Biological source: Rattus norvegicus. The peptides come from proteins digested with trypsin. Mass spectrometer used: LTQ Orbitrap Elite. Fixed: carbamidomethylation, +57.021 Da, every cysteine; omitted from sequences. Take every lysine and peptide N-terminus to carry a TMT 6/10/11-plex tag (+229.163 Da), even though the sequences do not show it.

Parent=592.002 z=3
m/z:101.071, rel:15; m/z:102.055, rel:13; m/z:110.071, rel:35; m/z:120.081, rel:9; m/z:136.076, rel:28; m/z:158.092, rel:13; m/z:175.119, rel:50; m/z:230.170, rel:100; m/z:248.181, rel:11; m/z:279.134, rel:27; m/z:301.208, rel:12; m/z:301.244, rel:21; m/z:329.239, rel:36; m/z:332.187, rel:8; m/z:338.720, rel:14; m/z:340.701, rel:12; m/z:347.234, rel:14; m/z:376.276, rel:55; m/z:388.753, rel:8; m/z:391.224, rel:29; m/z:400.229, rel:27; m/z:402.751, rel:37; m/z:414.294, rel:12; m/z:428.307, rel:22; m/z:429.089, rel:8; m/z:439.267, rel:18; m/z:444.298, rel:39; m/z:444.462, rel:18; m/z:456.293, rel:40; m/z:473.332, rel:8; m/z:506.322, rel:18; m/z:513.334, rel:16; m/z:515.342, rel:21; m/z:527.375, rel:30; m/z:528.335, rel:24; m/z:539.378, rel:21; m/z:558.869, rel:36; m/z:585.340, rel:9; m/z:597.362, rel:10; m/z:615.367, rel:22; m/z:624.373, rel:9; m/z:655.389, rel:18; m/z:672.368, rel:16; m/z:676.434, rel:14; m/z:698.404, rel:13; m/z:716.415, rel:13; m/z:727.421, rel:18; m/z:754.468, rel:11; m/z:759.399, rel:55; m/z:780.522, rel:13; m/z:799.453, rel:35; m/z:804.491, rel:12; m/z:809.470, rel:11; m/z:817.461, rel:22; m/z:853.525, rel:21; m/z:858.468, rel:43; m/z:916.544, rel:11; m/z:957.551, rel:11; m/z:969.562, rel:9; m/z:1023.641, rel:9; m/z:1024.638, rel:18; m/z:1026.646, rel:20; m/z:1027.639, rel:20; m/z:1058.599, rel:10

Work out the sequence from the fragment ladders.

For precursor m/z 592.002 and charge 3+: neutral mass 1772.984 Da.

y-ion series, C-terminus onward, starting at 19.018 (water plus a proton):
y1 175.119: +156.101 = R
y ion 456.293: +281.174 = a gap that this step does not resolve
y ion 585.340: +129.047 = E
y ion 672.368: +87.028 = S
y ion 759.399: +87.031 = S
y ion 858.468: +99.069 = V
y ion 1058.599: +200.131 = a gap, perhaps L/I + S, or T + V
Step from the final y ion to the whole peptide (MH+): 715.39 = a gap that this step does not resolve

b-ion ladder, read starting at the N-terminus, from a single proton (1.007):
b1 301.208: +300.201 = A with the terminal +229.16
b2 414.294: +113.086 = L/I
b3 528.335: +114.041 = N
b4 615.367: +87.032 = S
b5 716.415: +101.048 = T
b6 817.461: +101.046 = T

Joining the ladders at b 817.461 and y 858.468: 99.07 = V

Sequence with mass gaps: ALNSTTVVSSE[gap 281.174]R. I and L are not distinguished.

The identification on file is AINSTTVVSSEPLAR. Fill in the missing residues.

Gap 281.174 -> PLA (281.174)
Peptide mass: 1772.984 Da (calculated).

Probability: 99%
Annotation: whole tag (230.170) | y_7 (759.399) | y_1 (175.119) | y_8 (858.468) | y_4 (456.293) | b_6-H2O (799.453) | b_3 (528.335) | b_6 (817.461) | b_4 (615.367) | y_4-NH3 (439.267) | y_6 (672.368) | b_5-H2O (698.404) | b_5 (716.415) | y_1-NH3 (158.092) | imm(E) (102.055) | b_2 (414.294) | b_1 (301.208) | y_10 (1058.599) | b_4-H2O (597.362) | y_5 (585.340)